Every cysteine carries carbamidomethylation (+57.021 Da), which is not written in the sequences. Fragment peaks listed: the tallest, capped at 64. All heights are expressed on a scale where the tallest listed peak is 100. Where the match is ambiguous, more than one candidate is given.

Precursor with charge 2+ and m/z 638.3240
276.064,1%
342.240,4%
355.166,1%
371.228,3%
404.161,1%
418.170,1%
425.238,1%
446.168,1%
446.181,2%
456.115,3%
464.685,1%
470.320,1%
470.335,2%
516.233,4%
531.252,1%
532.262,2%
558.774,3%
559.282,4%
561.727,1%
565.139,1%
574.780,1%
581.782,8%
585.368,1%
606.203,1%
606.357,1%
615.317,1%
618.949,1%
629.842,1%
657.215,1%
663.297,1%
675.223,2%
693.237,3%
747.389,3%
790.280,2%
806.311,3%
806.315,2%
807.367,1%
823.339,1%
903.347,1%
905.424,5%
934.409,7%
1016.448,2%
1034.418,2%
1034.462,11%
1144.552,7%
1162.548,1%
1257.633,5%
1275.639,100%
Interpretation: LKECCDKPLL, probability 0.99
Chemical formula: C54H94N14O17S2
Monoisotopic mass: 1274.6363 Da
Error: -2.2 ppm
Share of listed intensity explained: 74%
Cleavages seen: 9 of 9
From protein: Albumin (ALB, P02769)
Residues: 298-307
Residues whose order the peaks leave open: none
What each peak is:
ion	m/z
y3+	342.240
b3+	371.228
int(CDK)	404.161
y4+	470.335
b8++	516.233
b4+	531.252
int(ECCD)	565.139
y9++	581.782
y5+	585.368
b6+	806.315
y7+	905.424
b7+	934.409
y8-H2O+	1016.448
y8+	1034.462
b9+	1144.552
y9+	1162.548
p+	1275.639

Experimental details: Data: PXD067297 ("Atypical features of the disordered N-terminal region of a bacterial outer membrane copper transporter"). Sample from Caulobacter vibrioides NA1000. The proteins were cleaved with trypsin. Instrument | timsTOF Pro.